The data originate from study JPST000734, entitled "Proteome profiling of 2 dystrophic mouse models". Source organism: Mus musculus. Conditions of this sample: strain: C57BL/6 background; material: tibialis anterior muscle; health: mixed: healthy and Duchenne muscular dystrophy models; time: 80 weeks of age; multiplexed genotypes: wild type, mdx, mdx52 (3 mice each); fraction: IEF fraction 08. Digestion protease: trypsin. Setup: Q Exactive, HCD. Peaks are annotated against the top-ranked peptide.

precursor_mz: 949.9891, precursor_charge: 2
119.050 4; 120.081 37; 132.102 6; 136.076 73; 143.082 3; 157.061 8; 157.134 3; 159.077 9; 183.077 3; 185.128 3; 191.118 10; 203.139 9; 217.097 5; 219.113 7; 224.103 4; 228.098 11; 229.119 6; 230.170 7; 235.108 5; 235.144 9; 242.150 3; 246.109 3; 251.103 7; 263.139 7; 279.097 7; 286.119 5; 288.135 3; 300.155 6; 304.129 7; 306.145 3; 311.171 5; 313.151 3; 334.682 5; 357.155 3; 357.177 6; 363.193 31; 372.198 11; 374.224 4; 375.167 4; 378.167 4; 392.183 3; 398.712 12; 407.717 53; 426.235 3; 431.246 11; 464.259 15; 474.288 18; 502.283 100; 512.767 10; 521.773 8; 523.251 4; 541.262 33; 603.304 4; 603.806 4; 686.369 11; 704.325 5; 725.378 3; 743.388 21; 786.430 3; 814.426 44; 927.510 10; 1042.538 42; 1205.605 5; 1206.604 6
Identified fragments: immonium F = 120.081 | y1 = 132.102 | immonium Y = 136.076 | int(SA) = 159.077 | y2-H2O = 185.128 | int(AF-CO) = 191.118 | y2 = 203.139 | int(FS-H2O) = 217.097 | int(AF) = 219.113 | int(SSA-H2O) = 228.098 | int(LD) = 229.119 | tag ion = 230.170 | int(FS) = 235.108 | int(YV-CO) = 235.144 | int(GAL) = 242.150 | int(SSA) = 246.109 | int(DY-CO) = 251.103 | int(YV) = 263.139 | int(DY) = 279.097 | int(AFS-H2O) = 288.135 | int(ALD) = 300.155 | int(AFS) = 306.145 | int(SGAP) = 313.151 | int(GALD) = 357.177 | b2 = 374.224 | int(DYV) = 378.167 | int(LDY) = 392.183 | int(PSGAL) = 426.235 | b3 = 431.246 | a4 = 474.288 | b4 = 502.283 | int(PSGALD) = 541.262 | b6 = 686.369 | b7-H2O = 725.378 | b7 = 743.388 | a8 = 786.430 | b8 = 814.426 | b9 = 927.510 | b10 = 1042.538 | b11 = 1205.605 | b11 13C = 1206.604
Candidate sequences: {"[+229.1629]-GSGAPSGALDYVAFSSAL": "99%"}
Chemical formula: C82[13C]4H132N19[15N]O28; Theoretical neutral mass: 1897.9624 Da; Error: +0.6 ppm; Intensity explained: 73%; Source protein: Alpha-actinin-3 (Actn3, O88990); Position in protein: 877-894; Peptide ends: one end was not made by the enzyme; Order not shown by the fragments: G1-S2, P5-S6, V12-S16